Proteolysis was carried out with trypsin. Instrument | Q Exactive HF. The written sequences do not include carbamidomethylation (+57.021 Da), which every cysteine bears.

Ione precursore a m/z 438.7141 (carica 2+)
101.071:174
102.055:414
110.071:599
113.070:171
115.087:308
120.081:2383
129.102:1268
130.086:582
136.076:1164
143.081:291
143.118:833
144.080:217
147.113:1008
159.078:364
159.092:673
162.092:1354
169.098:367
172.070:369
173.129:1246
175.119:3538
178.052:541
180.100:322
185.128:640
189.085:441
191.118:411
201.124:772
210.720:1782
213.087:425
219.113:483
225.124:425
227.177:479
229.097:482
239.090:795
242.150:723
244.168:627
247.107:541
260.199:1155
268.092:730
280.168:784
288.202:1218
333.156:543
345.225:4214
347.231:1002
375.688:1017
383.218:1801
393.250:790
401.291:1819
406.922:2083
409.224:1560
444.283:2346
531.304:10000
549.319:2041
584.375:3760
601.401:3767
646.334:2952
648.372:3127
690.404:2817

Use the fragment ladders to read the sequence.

Converting the precursor at m/z 438.7141 (2+) to neutral mass gives 875.414 Da.

The y ladder begins at 19.018 (water plus a proton) and is read from the C-terminus:
y1 175.119: +156.101 = R
y2 288.202: +113.083 = L/I
y3 345.225: +57.023 = G
y4 531.304: +186.079 = W
y5 646.334: +115.030 = D
Last y -> MH+ (whole peptide): 230.09 = tentatively E + T, order unknown

Together the steps give [230.09 Da]DWGLR, with each open stretch written as its mass. L stands for leucine or isoleucine, which have the same mass.

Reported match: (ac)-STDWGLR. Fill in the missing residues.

230.09 = (ac)-ST (calculated 230.090)
The peptide's calculated mass is 875.414 Da.

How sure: 99%
Fragment annotation: 102.06 [a1], 159.09 [immonium W], 175.12 [y1], 213.09 [b2-H2O], 288.20 [y2], 345.23 [y3], 531.30 [y4], 646.33 [y5]